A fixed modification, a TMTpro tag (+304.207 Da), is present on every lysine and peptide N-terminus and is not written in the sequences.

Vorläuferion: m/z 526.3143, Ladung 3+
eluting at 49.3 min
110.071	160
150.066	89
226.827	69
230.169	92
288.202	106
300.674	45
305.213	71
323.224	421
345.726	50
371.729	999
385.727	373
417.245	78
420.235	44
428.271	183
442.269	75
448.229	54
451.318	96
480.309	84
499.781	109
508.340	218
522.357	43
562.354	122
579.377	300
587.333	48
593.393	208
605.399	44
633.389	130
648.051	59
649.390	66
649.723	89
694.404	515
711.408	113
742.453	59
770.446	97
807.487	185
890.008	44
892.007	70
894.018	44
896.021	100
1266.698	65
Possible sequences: {"GISAHIDAGK": "99%"}
Chemical formula: C57[13C]14H119N15[15N]4O20 | Bond coverage: 7 of 9
Fragment assignments:
imm(H) 110.071
tag ion 305.213
b5++ 385.727
b6++ 442.269
y1 451.318
b7++ 499.781
y2 508.340
b3 562.354
y3 579.377
b4 633.389
y4 694.404
a5 742.453
b5 770.446
y5 807.487

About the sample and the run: Enzyme used for proteolysis: trypsin. The experiment used Orbitrap Fusion Lumos as its mass spectrometer.